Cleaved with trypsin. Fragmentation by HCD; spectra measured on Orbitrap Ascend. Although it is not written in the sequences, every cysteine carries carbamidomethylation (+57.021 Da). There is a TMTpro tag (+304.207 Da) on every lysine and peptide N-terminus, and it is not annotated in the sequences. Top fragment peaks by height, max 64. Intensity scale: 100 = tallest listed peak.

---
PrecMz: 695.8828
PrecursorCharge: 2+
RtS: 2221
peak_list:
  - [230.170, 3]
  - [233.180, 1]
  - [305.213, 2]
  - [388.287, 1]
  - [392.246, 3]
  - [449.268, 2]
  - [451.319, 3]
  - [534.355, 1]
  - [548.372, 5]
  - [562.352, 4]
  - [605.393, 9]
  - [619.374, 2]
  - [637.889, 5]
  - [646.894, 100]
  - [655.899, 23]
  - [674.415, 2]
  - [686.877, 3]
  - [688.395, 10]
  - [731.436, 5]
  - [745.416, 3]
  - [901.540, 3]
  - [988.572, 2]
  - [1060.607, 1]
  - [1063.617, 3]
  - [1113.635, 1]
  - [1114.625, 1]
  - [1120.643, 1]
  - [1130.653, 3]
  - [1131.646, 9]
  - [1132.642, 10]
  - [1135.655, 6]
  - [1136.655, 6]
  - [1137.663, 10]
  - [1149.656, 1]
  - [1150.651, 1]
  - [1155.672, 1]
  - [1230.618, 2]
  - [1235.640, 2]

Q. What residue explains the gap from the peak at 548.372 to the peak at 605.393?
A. For a gap of 57.021, the match is glycine (G), with residue mass 57.021.

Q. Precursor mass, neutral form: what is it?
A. With 1.00728 as the proton mass, (m/z − 1.00728) × 2 = 1389.751 Da.

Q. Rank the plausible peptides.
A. SGLGS[+79.9663]GPK
Reliability: secure

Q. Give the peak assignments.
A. {"cleaved tag": 305.213, "b1": 392.246, "b2": 449.268, "y1": 451.319, "a3": 534.355, "y2": 548.372, "b3": 562.352, "y3": 605.393, "b4": 619.374, "prec-H3PO4++": 646.894, "y4-H3PO4": 674.415, "prec-H2O++": 686.877, "b5-H3PO4": 688.395, "y5-H3PO4": 731.436, "b6-H3PO4": 745.416, "y7-H3PO4": 901.540}

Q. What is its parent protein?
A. Glutathione S-transferase 3, mitochondrial (MGST3, O14880), residues 142 to 149.